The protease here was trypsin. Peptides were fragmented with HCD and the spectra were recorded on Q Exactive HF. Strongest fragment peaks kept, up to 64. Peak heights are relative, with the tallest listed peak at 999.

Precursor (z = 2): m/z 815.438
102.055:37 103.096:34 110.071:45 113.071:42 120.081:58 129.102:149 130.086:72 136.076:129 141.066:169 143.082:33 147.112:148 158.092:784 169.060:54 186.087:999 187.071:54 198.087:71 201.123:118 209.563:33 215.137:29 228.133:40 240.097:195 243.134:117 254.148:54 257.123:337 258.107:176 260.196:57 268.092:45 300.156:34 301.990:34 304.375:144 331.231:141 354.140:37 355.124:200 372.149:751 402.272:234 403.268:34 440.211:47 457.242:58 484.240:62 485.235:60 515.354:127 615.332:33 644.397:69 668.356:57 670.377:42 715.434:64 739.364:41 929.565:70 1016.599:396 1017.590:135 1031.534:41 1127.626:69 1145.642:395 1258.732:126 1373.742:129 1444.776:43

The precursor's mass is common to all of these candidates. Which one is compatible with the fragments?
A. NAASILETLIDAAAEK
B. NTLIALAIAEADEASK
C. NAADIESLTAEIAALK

Option: C; peptide: NAADIESLTAEIAALK.

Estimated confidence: 99%
Labelled peaks:
186.087 b2
158.092 a2
372.149 b4
1016.599 y10
1145.642 y11
257.123 b3
402.272 y4
355.124 b4-NH3
240.097 b3-NH3
258.107 internal-AAD
129.102 y1-H2O
147.112 y1
331.231 y3
1373.742 y13
515.354 y5
1258.732 y12
201.123 internal-SL
243.134 internal-IE
130.086 y1-NH3
929.565 y9
1127.626 y11-H2O
644.397 y6
715.434 y7
485.235 b5
457.242 a5
260.196 y2
187.071 internal-AD
169.060 b2-NH3
1444.776 y14
354.140 b4-H2O
102.055 Imm-E
300.156 internal-ADI
143.082 internal-AA
215.137 internal-LT